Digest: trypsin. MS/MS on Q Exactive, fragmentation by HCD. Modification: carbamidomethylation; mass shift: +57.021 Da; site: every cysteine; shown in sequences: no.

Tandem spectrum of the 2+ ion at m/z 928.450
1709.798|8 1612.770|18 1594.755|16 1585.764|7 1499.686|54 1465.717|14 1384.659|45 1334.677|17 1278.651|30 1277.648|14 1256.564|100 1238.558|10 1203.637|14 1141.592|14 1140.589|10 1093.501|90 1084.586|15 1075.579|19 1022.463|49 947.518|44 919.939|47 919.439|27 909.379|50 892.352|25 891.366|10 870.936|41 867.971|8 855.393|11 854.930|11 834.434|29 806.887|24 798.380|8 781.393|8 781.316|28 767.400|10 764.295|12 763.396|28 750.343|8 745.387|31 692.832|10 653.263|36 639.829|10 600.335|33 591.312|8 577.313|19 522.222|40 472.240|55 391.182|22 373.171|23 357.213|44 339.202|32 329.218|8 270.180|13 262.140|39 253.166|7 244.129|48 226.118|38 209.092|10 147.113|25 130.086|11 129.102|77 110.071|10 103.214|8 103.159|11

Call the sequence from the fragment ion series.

The neutral mass calculated from the precursor m/z 928.450 and charge 2+ is 1854.885 Da.

y series | from C-terminus | start H2O + H+ (19.018):
y1 147.113: +128.095 = K
y2 262.140: +115.027 = D
y3 391.182: +129.042 = E
y4 522.222: +131.040 = M
y5 653.263: +131.041 = M
y6 781.316: +128.053 = Q
y7 909.379: +128.063 = Q
y8 1022.463: +113.084 = L/I
y9 1093.501: +71.038 = A
y10 1256.564: +163.063 = Y
y11 1384.659: +128.095 = K
y12 1499.686: +115.027 = D
y13 1612.770: +113.084 = L/I
Delta (MH+ - last y): 243.12 = maybe D + K, or R + S; order not shown

b ions: N-terminus first, starting mass one proton (1.007):
b2 244.129: +243.122 = maybe D + K, or R + S; order not shown
b3 357.213: +113.084 = L/I
b4 472.240: +115.027 = D
b5 600.335: +128.095 = K
b6 763.396: +163.061 = Y
b7 834.434: +71.038 = A
b8 947.518: +113.084 = L/I
b9 1075.579: +128.061 = Q
b10 1203.637: +128.058 = Q
b11 1334.677: +131.040 = M
b12 1465.717: +131.040 = M
b13 1594.755: +129.038 = E
b14 1709.798: +115.043 = D
Step from the final b ion to the whole peptide (MH+ - H2O): 128.08 = K

Sequence with mass gaps: <243.122>LDKYALQQMMEDK. Any L could be I.

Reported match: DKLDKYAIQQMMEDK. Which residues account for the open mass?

The gap of 243.122 is DK, calculated 243.122.
Its calculated mass is 1854.886 Da, and the precursor gives 1854.885.

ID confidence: firm
Explained peaks: 129.10 y(1)-H2O, 130.09 y(1)-NH3, 147.11 y(1), 226.12 b(2)-H2O, 244.13 b(2), 262.14 y(2), 329.22 a(3), 339.20 b(3)-H2O, 357.21 b(3), 373.17 y(3)-H2O, 391.18 y(3), 472.24 b(4), 522.22 y(4), 600.34 b(5), 653.26 y(5), 692.83 y(11)++, 745.39 b(6)-H2O, 750.34 y(12)++, 763.40 b(6), 764.30 y(6)-NH3, 781.32 y(6), 798.38 y(13)-NH3++, 806.89 y(13)++, 834.43 b(7), 855.39 b(14)++, 870.94 y(14)++, 891.37 y(7)-H2O, 892.35 y(7)-NH3, 909.38 y(7), 919.44 precursor-H2O++, 919.94 precursor-NH3++, 947.52 b(8), 1022.46 y(8), 1075.58 b(9), 1093.50 y(9), 1203.64 b(10), 1238.56 y(10)-H2O, 1256.56 y(10), 1334.68 b(11), 1384.66 y(11), 1465.72 b(12), 1499.69 y(12), 1594.76 b(13), 1612.77 y(13), 1709.80 b(14)